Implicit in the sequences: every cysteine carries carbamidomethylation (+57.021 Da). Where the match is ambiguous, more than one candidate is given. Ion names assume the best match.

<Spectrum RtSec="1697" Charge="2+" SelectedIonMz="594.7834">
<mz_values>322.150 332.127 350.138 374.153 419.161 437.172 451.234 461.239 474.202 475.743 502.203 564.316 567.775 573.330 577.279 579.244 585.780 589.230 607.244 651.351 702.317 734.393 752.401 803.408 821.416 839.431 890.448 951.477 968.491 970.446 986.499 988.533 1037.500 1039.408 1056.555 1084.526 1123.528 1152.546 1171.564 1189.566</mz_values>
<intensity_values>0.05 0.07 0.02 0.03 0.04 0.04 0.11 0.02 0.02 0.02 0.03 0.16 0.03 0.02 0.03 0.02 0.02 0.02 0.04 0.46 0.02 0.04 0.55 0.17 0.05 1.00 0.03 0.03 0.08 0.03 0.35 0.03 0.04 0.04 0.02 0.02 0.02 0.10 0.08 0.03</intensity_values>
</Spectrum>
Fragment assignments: 451.234 y3; 564.316 y4; 651.351 y5; 752.401 y6; 839.431 y7; 986.499 y8; 350.138 b3; 437.172 b4; 734.393 y6-H2O; 821.416 y7-H2O; 968.491 y8-H2O; 332.127 b3-H2O; 419.161 b4-H2O; 607.244 b6-H2O; 585.780 prec-H2O++
Interpretation: DSFSTSIEFR
Estimated confidence: 99%
Mods: none
Molecular formula: C52H77N13O19
Calculated monoisotopic mass: 1187.5459 Da
Error: +5.4 ppm
Bonds covered: 6 of 9
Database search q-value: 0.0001
Neutral mass: 1187.552 Da
Residues whose order the peaks leave open: D1-S2, E8-R10

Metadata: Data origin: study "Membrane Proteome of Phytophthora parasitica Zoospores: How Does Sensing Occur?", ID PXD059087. The sample under study is from Phytophthora nicotianae. Conditions of this sample: material: zoospore flagella membrane fraction; time: zoospore stage; medium: V8 liquid medium, then 2% water agar for 7 days, zoospores released in water; extract: membrane-enriched (Mem-PER), SDS-PAGE gel band in-gel tryptic digest. The protein sample was treated with trypsin for digestion. Spectrometer: timsTOF Pro.